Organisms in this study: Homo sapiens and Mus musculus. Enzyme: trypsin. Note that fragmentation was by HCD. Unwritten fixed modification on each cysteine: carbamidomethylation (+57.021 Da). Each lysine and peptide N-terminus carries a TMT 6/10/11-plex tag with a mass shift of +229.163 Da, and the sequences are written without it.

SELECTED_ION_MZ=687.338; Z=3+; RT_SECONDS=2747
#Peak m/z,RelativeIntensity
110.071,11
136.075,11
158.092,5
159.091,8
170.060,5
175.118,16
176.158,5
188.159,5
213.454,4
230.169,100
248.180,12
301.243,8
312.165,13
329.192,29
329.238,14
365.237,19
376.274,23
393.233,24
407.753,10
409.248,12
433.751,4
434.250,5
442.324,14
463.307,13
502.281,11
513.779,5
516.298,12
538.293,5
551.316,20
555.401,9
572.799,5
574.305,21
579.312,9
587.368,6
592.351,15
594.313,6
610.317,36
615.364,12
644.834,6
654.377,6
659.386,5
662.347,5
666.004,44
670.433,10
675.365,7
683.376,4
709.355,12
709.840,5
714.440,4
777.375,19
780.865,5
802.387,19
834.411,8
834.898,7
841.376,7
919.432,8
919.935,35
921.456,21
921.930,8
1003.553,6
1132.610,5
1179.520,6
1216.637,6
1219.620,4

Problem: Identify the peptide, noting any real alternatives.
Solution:
1. YWM(+15.99)DSEGEMKPGR	0.99

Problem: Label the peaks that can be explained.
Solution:
m/z 230.169: intact tag
m/z 666.004: parent-CH4SO+++
m/z 610.317: y9++
m/z 329.192: y3
m/z 393.233: b1
m/z 551.316: a2
m/z 777.375: b4-CH4SO
m/z 365.237: a1
m/z 175.118: y1
m/z 312.165: y3-NH3
m/z 409.248: y5++
m/z 136.075: Y immonium
m/z 502.281: y7++
m/z 579.312: b2
m/z 159.091: W immonium
m/z 841.376: b4
m/z 675.365: internal GEMK
m/z 1179.520: b8-CH4SO
m/z 1003.553: y7
m/z 662.347: b3-CH4SO
m/z 158.092: y1-NH3
m/z 1219.620: y9

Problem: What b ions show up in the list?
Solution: b1, b2 and b4.

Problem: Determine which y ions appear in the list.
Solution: y1, y3, y5, y7 and y9.

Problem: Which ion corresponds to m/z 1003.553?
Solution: The ion y7 gives the peak at m/z 1003.553; it corresponds to the last 7 residues (GEMKPGR), charge 1+.

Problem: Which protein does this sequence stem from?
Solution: Activated RNA polymerase II transcriptional coactivator p15 (Sub1, P11031, Mus musculus), residues 88 to 100.